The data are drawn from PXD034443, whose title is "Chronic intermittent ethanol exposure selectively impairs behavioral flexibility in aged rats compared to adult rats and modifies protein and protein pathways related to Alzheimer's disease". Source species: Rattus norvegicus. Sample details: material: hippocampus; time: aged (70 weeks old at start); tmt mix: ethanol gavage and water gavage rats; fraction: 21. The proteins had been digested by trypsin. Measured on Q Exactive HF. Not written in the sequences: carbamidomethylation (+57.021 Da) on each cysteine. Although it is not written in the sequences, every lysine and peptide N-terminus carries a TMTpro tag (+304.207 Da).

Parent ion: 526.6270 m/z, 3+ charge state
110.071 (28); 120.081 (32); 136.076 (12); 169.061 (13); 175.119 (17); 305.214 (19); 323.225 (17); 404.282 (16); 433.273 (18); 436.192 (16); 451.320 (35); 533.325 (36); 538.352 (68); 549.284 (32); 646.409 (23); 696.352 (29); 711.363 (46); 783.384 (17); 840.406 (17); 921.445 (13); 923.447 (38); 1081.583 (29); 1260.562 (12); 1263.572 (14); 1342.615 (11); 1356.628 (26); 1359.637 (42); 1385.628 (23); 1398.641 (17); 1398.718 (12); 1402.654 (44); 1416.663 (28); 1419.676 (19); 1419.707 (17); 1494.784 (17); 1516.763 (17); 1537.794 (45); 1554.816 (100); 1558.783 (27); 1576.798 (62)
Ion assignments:
| m/z | ion |
|---|---|
| 120.081 | imm(F) |
| 305.214 | whole tag |
| 451.320 | y1 |
| 538.352 | y2 |
| 549.284 | b2 |
| 696.352 | b3 |
| 783.384 | b4 |
| 840.406 | b5 |
| 923.447 | b6-H2O |
Assignment: DEFSGTVSK
Assignment confidence: firm
Other contenders: none close
Molecular formula: C57[13C]14H114N12[15N]4O23; Precursor mass error: -0.1 ppm; Share of listed intensity explained: 26%; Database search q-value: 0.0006; Protein match: Stonin-2 (Ston2, D4AB66)